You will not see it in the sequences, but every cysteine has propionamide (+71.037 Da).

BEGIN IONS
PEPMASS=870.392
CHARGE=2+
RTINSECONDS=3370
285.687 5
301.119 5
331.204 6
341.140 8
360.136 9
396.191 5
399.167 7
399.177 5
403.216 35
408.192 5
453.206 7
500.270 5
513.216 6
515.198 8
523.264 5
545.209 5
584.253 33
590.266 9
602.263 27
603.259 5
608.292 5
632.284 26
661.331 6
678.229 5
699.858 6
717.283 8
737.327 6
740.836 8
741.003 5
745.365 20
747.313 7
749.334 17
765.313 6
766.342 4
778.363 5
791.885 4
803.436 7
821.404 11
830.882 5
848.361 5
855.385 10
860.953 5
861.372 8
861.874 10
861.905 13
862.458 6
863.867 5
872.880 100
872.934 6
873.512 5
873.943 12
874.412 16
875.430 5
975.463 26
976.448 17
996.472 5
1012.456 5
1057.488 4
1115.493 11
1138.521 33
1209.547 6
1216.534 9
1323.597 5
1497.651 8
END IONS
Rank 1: EICNAYTELNDPMR
Match confidence: very strong
Also possible: none found
Cleavages seen: 9 of 13 | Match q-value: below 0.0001 | Source protein: Lysine--tRNA ligase (KARS1, Q15046) | Location: 494-507 | Stretches of unproven order: E1-I2, N10-D11, P12-R14
Explained peaks:
| m/z | ion |
|---|---|
| 403.216 | y3 |
| 584.253 | b5-H2O |
| 1138.521 | y9 |
| 602.263 | b5 |
| 975.463 | y8 |
| 632.284 | y5 |
| 745.365 | y6 |
| 749.334 | y12²⁺ |
| 874.412 | y7 |
| 861.874 | precursor-NH3²⁺ |
| 360.136 | CNA internal |
| 1497.651 | y12 |
| 861.372 | precursor-H2O²⁺ |
| 399.167 | b3-H2O |
| 747.313 | b6-H2O |
| 513.216 | b4-H2O |
| 737.327 | a6 |
| 765.313 | b6 |
| 1209.547 | y10 |
| 848.361 | b7-H2O |
| 1323.597 | y11 |

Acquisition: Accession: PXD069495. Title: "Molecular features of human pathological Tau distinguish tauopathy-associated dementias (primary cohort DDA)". The sample is from Homo sapiens. The sample: material: cerebral cortex; clinical group: chronic traumatic encephalopathy; extract: sarkosyl-insoluble fraction. The protease here was trypsin. Acquisition instrument: timsTOF Pro.